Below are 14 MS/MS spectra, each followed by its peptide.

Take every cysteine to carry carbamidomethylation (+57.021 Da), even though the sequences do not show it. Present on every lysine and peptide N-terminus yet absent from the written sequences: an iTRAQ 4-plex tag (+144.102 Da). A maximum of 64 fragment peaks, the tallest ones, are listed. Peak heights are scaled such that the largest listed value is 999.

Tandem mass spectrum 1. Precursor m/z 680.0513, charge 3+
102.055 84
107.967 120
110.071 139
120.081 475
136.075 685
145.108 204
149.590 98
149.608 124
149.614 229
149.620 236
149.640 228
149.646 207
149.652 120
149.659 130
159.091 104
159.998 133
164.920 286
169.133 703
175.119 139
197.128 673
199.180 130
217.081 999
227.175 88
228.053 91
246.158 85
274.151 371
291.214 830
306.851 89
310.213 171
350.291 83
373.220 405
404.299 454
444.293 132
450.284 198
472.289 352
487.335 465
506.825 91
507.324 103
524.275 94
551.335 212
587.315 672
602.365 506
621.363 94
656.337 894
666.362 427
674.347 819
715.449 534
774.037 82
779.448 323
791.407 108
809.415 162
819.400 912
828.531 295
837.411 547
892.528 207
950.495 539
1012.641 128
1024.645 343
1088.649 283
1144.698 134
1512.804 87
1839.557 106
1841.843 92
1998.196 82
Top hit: EVVDSYLPVILDM(+15.99)IK
Confidence: very high, 99%
Fragment ions: b6-H2O at 819.400, b5-H2O at 656.337, y1 at 291.214, b5 at 674.347, internal PV-CO at 169.133, imm(Y) at 136.075, internal PV at 197.128, b4 at 587.315, b6 at 837.411, b7 at 950.495, y5-CH4SO at 715.449, y4-CH4SO at 602.365, y3-CH4SO at 487.335, y2 at 404.299, y4 at 666.362, b2 at 373.220, b1 at 274.151, b3 at 472.289, y8-CH4SO at 1024.645, y5 at 779.448, y6-CH4SO at 828.531, y8 at 1088.649, y3 at 551.335, y6 at 892.528, intact tag at 145.108, internal LPV at 310.213, a6 at 809.415, a3 at 444.293, internal IL-CO at 199.180, internal IL at 227.175, a1 at 246.158, imm(E) at 102.055

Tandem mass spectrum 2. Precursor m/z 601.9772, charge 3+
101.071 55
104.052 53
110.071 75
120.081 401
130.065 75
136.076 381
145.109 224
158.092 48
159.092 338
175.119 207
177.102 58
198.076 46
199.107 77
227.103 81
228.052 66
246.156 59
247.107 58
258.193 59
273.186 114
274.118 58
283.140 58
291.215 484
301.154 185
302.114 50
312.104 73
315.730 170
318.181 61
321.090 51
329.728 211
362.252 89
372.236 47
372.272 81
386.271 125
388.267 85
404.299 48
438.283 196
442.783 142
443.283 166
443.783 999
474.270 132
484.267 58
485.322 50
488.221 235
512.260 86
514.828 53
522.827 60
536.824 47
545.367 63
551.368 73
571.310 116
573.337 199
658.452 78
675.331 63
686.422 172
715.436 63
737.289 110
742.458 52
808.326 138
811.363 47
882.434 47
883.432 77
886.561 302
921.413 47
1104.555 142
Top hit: SCETDALINFFAK
Confidence: high, 90%
Fragment ions: y1 at 291.215, imm(F) at 120.081, intact tag at 145.109, b6 at 808.326, b5 at 737.289, y2 at 362.252, b7 at 921.413

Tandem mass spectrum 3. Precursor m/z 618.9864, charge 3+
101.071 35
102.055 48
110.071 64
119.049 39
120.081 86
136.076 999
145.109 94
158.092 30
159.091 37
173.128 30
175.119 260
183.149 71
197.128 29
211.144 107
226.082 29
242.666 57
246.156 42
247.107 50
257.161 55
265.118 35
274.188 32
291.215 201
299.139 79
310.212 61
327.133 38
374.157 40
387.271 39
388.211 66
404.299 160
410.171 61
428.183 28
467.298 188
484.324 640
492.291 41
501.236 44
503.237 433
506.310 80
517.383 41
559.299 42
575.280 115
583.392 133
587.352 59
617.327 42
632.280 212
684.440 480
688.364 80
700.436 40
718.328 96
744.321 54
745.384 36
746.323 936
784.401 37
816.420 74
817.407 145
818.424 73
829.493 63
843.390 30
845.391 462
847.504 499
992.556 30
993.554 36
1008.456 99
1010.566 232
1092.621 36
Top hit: GWDENVYYTVPLVR
Confidence: very high, 99%
Fragment ions: imm(Y) at 136.076, b5 at 746.323, y4 at 484.324, y7 at 847.504, y6 at 684.440, b6 at 845.391, b3 at 503.237, y1 at 175.119, y8 at 1010.566, b4 at 632.280, y4-NH3 at 467.298, y5 at 583.392, internal PL at 211.144, b7 at 1008.456, a5 at 718.328, intact tag at 145.109, internal YY-CO at 299.139, internal PL-CO at 183.149, b2 at 388.211, y7-H2O at 829.493, internal YYT-H2O at 410.171, internal VPL at 310.212, y4++ at 242.666, y2-NH3 at 257.161, internal YT-H2O at 247.107, imm(E) at 102.055, y3 at 387.271, internal YY at 327.133, imm(W) at 159.091, y8-H2O isotope at 993.554, internal YT at 265.118, y2 at 274.188, y8-H2O at 992.556, y1-NH3 at 158.092, internal VP at 197.128, internal YYT at 428.183

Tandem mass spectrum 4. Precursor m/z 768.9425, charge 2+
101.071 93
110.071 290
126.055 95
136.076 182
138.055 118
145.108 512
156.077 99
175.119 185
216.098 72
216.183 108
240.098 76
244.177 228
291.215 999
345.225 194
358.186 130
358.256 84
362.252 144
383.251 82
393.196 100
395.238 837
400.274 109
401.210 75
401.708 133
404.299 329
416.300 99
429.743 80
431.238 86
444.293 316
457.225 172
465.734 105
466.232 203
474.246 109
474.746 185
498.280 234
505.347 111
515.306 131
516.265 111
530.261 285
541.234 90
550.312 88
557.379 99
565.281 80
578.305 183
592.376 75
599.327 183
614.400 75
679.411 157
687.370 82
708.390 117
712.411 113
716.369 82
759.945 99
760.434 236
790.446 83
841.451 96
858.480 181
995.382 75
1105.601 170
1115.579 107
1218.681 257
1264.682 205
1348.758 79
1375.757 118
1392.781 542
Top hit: VRDTLESSTLK
Confidence: very high, 99%
Fragment ions: y1 at 291.215, intact tag at 145.108, y2 at 404.299, prec-NH3++ at 760.434, b3-NH3 at 498.280, b1 at 244.177, b4-NH3 at 599.327, b6 at 858.480, y5 at 679.411, b3 at 515.306, b5-NH3 at 712.411, y3 at 505.347, a1 at 216.183, b9-H2O at 1115.579, prec-H2O++ at 759.945, b6-NH3 at 841.451, y6-H2O at 790.446, b2-NH3 at 383.251, b6++ at 429.743, y4 at 592.376

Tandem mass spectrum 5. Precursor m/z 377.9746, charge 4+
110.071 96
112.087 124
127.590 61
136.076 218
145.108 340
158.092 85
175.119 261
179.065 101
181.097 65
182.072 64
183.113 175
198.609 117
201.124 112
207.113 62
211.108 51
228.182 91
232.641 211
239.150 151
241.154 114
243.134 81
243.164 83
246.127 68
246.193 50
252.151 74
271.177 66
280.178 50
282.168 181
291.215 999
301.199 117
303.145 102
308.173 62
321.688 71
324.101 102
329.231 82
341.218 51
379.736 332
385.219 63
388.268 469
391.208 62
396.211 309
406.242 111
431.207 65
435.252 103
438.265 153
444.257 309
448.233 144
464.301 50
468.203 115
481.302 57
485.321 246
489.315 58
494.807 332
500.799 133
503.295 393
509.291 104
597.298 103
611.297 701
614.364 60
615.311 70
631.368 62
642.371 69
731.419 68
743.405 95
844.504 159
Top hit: HNLIEVRPDK
Confidence: very high, 99%
Fragment ions: y1 at 291.215, y3 at 503.295, intact tag at 145.108, y5++ at 379.736, b2 at 396.211, y6++ at 444.257, b1 at 282.168, y7++ at 500.799, imm(R-NH3) at 112.087, b2++ at 198.609, y2 at 406.242, b3 at 509.291, y6-H2O++ at 435.252, imm(H) at 110.071, y3++ at 252.151, y4-NH3++ at 321.688, y4-NH3 at 642.371, internal EVR at 385.219, y9++ at 614.364, a3 at 481.302, internal NLI at 341.218

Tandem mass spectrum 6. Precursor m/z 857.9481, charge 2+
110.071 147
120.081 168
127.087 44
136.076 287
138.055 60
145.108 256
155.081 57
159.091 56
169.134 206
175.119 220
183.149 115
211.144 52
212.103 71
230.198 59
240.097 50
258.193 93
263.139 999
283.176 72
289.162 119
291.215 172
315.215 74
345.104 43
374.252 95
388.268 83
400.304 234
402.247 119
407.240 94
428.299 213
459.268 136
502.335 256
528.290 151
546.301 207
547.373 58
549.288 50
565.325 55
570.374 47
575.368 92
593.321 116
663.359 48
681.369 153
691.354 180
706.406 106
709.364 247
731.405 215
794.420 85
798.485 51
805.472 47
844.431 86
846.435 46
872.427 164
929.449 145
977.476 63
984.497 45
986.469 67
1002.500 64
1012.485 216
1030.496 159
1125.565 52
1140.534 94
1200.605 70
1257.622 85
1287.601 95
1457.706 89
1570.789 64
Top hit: IGLFYMDNDLITR
Confidence: very high, 99%
Fragment ions: imm(Y) at 136.076, y4 at 502.335, intact tag at 145.108, a3 at 400.304, y1 at 175.119, y6 at 731.405, b3 at 428.299, imm(F) at 120.081, y10 at 1287.601, y9 at 1140.534, b1 at 258.193, b4 at 575.368, y12 at 1457.706, b2 at 315.215, y8 at 977.476, a1 at 230.198, a4 at 547.373, y7 at 846.435, b7 at 984.497, internal DND at 345.104

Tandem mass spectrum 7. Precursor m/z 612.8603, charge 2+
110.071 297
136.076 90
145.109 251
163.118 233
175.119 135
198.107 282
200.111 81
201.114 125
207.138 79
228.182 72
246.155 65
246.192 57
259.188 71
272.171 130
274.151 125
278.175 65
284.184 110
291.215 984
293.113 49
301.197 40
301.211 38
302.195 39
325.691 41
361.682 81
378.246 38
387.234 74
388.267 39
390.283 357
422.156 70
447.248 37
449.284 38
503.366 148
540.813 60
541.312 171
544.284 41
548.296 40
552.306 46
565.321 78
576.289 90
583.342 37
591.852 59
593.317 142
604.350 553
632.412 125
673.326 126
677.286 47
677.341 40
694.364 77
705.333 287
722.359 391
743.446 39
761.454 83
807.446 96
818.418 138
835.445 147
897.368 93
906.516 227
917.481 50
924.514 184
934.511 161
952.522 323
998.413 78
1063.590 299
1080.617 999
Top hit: RYEEIVK
Confidence: very high, 99%
Fragment ions: y1 at 291.215, prec-NH3++ at 604.350, b4 at 722.359, y2 at 390.283, b4-NH3 at 705.333, intact tag at 145.109, a6 at 906.516, y6 at 924.514, b6 at 934.511, y3 at 503.366, b5 at 835.445, b3 at 593.317, b5-NH3 at 818.418, y4 at 632.412, a5 at 807.446, imm(Y) at 136.076, b3-NH3 at 576.289, y5 at 761.454, b4++ at 361.682, a3 at 565.321, a4 at 694.364, internal YEE at 422.156, b6-NH3 at 917.481, internal YE at 293.113, y5-H2O at 743.446, b1 at 301.211, b2-NH3 at 447.248

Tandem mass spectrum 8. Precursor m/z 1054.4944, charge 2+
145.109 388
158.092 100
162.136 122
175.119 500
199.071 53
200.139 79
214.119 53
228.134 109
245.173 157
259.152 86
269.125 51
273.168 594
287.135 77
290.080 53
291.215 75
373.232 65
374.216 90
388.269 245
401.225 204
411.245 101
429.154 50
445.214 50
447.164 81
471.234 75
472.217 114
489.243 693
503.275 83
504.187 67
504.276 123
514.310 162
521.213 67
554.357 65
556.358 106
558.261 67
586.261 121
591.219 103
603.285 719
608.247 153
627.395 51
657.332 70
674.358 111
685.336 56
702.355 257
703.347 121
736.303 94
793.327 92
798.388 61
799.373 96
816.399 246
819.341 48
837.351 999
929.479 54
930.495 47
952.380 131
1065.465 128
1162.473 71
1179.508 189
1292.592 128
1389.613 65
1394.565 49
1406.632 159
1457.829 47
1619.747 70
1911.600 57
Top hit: QTDNVNLNLDTQSGCER
Confidence: very high, 99%
Fragment ions: y7 at 837.351, b4 at 603.285, b3 at 489.243, b1 at 273.168, y1 at 175.119, intact tag at 145.109, b5 at 702.355, b6 at 816.399, y10 at 1179.508, y12 at 1406.632, a1 at 245.173, y5 at 608.247, y8 at 952.380, y11 at 1292.592, y9 at 1065.465, b4-NH3 at 586.261, b3-NH3 at 472.217, a5 at 674.358, internal NL at 228.134, y5-NH3 at 591.219, y1-NH3 at 158.092, b6-NH3 at 799.373, y6 at 736.303, b2 at 374.216, y3-NH3 at 447.164, internal NL-CO at 200.139, y2-NH3 at 287.135, b3-H2O at 471.234, y10-NH3 at 1162.473, y14 at 1619.747, y4-NH3 at 504.187, y4 at 521.213, y12-NH3 at 1389.613, b6-H2O at 798.388, b7 at 929.479, internal NV at 214.119, internal CE at 290.080, y7-H2O at 819.341

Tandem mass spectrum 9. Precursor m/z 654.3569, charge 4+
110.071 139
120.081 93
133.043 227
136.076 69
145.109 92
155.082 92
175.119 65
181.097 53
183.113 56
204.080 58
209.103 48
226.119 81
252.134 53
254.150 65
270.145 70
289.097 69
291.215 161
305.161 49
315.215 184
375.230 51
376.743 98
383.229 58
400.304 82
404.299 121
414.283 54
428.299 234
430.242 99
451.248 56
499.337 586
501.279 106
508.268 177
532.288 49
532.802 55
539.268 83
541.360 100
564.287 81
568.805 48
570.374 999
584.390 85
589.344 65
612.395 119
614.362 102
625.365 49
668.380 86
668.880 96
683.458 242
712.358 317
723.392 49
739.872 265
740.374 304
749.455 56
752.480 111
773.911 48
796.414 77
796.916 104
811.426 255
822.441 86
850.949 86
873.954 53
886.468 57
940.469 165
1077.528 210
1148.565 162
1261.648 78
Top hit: GLIAAICAGPTALLAHEVGFGCK
Confidence: very high, 99%
Fragment ions: b5 at 570.374, b4 at 499.337, y5 at 712.358, y6 at 811.426, b6 at 683.458, b3 at 428.299, imm(C(cam)) at 133.043, y8 at 1077.528, b2 at 315.215, y3 at 508.268, y7 at 940.469, y9 at 1148.565, y1 at 291.215, imm(H) at 110.071, imm(F) at 120.081, internal GP at 155.082, intact tag at 145.109, y14++ at 822.441, y15++ at 850.949, y8++ at 539.268, a3 at 400.304, internal AGP at 226.119, y10 at 1261.648, internal PTA at 270.145, internal CAG at 289.097, internal PTAL at 383.229, y16++ at 886.468, y2 at 451.248, internal PTA-H2O at 252.134, y12++ at 723.392, y13++ at 773.911, internal AH at 209.103

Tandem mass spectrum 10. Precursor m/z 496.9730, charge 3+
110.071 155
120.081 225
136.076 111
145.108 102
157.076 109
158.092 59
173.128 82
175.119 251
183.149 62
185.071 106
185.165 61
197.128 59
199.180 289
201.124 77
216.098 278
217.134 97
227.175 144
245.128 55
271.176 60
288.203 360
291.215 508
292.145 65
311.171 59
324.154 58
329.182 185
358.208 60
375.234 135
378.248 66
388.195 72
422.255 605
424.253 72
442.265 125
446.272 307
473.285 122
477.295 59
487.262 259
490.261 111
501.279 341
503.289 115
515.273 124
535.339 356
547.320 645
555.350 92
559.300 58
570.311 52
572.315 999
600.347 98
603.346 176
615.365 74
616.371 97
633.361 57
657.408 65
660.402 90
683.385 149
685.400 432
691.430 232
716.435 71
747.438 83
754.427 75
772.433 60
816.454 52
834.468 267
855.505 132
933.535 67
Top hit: ADGLAILGVLMK
Confidence: very high, 99%
Fragment ions: b5 at 572.315, y2 at 422.255, y1 at 291.215, b6 at 685.400, y3 at 535.339, b4 at 501.279, y5 at 691.430, b8 at 855.505, a4 at 473.285, intact tag at 145.108, b3 at 388.195, a6 at 657.408

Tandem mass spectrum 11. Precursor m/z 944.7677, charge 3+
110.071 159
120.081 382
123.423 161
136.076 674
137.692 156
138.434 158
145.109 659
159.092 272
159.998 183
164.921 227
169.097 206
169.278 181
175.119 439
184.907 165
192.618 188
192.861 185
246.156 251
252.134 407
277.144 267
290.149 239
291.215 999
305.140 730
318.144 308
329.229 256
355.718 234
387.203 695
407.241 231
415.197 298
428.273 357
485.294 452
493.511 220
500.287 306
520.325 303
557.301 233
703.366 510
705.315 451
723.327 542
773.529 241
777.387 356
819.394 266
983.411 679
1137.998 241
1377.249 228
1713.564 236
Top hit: CPASYMEPPGYIFEEVDSMGHK
Confidence: high, 90%
Fragment ions: y1 at 291.215, b1 at 305.140, b7 at 983.411, imm(Y) at 136.076, intact tag at 145.109, b5 at 723.327, y5 at 703.366, y3 at 485.294, b5-H2O at 705.315, internal PPG at 252.134, imm(F) at 120.081, y2 at 428.273, internal PGY at 318.144, internal PPGY at 415.197, a1 at 277.144, y13-H2O++ at 819.394, internal PA at 169.097, imm(H) at 110.071

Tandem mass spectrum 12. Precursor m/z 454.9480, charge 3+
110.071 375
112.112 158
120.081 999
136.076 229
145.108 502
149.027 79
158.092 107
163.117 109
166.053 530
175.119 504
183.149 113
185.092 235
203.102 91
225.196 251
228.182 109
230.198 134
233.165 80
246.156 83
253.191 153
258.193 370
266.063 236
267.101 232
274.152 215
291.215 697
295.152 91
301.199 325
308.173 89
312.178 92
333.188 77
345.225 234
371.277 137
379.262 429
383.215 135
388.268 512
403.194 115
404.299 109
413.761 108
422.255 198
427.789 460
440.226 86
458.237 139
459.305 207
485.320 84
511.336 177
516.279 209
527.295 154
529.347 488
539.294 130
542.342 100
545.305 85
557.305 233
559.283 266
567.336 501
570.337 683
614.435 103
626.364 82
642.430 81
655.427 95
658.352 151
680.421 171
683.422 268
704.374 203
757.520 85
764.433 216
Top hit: ISPQLLLAAHR
Confidence: very high, 99%
Fragment ions: b4 at 570.337, y1 at 175.119, intact tag at 145.108, y5 at 567.336, imm(H) at 110.071, b1 at 258.193, b5 at 683.422, b2 at 345.225, y6 at 680.421, y3 at 383.215, a1 at 230.198, y1-NH3 at 158.092, a4 at 542.342, a5 at 655.427, y2 at 312.178, y2-NH3 at 295.152

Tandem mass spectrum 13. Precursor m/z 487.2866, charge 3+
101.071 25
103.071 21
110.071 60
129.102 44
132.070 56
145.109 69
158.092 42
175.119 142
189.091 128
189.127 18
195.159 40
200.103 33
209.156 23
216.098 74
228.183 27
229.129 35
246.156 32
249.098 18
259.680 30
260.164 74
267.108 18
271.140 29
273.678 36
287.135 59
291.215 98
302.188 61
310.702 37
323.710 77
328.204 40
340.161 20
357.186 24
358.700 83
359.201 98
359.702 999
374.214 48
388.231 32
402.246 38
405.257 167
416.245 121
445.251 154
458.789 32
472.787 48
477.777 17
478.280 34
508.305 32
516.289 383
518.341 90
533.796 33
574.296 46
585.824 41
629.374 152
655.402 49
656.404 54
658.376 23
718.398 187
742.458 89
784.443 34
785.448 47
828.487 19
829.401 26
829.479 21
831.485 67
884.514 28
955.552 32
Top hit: KEGDLLAAQAR
Confidence: very high, 99%
Fragment ions: b4++ at 359.702, y5 at 516.289, b4 at 718.398, y4 at 445.251, y6 at 629.374, y1 at 175.119, b5++ at 416.245, y7 at 742.458, intact tag at 145.109, b5 at 831.485, b3++ at 302.188, b6++ at 472.787, y3 at 374.214, y1-NH3 at 158.092, b2++ at 273.678, y2-NH3 at 229.129, internal AQ at 200.103, y2 at 246.156, b7++ at 508.305, internal AAQ at 271.140, imm(Q) at 101.071, y3-NH3 at 357.186, b1++ at 209.156

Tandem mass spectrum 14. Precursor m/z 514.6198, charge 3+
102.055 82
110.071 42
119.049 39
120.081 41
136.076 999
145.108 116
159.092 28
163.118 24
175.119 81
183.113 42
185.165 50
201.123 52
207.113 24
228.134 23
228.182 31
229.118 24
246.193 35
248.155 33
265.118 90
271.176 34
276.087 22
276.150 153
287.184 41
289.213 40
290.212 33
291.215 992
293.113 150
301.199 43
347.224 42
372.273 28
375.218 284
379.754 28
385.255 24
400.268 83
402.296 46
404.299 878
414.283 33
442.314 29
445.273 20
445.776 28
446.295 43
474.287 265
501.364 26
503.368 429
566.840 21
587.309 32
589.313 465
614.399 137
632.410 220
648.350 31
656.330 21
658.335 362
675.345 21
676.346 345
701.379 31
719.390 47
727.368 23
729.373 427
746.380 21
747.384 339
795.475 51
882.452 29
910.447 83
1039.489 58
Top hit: MVVDSAYEVIK
Confidence: very high, 99%
Fragment ions: imm(Y) at 136.076, y1 at 291.215, y2 at 404.299, b4 at 589.313, y3 at 503.368, b6-H2O at 729.373, b5-H2O at 658.335, b5 at 676.346, b6 at 747.384, b2 at 375.218, b3 at 474.287, y4 at 632.410, b1 at 276.150, internal YE at 293.113, y4-H2O at 614.399, intact tag at 145.108, internal YE-CO at 265.118, b7 at 910.447, imm(E) at 102.055, b8 at 1039.489, internal EV-CO at 201.123, y5 at 795.475, a6 at 719.390, a3 at 446.295, a2 at 347.224, a1 at 248.155, a5 at 648.350, a7 at 882.452, internal EV at 229.118

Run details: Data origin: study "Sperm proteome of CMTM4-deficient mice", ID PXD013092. Sample source (organism): Mus musculus. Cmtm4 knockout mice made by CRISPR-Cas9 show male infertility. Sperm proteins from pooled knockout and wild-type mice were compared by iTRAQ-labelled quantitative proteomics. Experimental condition: material: sperm; itraq mix: Cmtm4 knockout and wild type. Proteins were digested with trypsin. Acquisition was done on Q Exactive.